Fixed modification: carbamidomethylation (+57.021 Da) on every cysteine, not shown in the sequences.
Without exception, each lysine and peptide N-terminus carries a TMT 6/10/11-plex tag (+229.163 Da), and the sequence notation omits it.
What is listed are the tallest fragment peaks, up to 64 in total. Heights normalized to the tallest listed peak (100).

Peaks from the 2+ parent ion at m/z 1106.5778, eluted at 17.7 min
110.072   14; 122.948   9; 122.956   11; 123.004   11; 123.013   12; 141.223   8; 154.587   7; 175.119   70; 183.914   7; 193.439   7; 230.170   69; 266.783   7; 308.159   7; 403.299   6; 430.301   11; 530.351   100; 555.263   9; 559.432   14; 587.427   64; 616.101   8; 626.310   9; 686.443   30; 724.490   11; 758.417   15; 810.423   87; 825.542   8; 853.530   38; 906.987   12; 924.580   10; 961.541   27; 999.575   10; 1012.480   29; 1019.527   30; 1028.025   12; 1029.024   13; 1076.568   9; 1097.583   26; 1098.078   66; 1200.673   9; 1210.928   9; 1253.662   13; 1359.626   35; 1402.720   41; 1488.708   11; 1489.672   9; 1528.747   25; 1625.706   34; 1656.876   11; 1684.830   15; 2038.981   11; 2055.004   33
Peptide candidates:
* KHEAFESDLAAHQDR [0.99]
Modifications: only the fixed ones
Chemical formula: C90[13C]8H152N26[15N]2O30
Theoretical neutral mass: 2211.1438 Da
Bond coverage: 10 of 14
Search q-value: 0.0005
Measured neutral mass: 2211.141 Da
Fragment annotation:
- y_7, 810.423
- y_1, 175.119
- cleaved tag, 230.170
- precursor-NH3++, 1098.078
- b_1, 587.427
- b_8, 1402.720
- b_3, 853.530
- y_12, 1359.626
- y_14, 1625.706
- b_14++, 1019.527
- y_9, 1012.480
- precursor-H2O++, 1097.583
- b_9++, 758.417
- a_1, 559.432
- immonium H, 110.072
- b_2, 724.490
- b_4, 924.580
- y_4, 555.263
- y_5, 626.310
- b_6, 1200.673
- a_3, 825.542

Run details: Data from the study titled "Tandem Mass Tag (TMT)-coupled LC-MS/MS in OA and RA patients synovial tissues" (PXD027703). Derived from Homo sapiens. Sample details: run type: fraction series; material: synovial tissue; mixed groups: rheumatoid arthritis pools and osteoarthritis pools; extract: high pH reversed-phase peptide fraction. The sample was digested using trypsin. Precursors were fragmented using HCD; instrument: Q Exactive.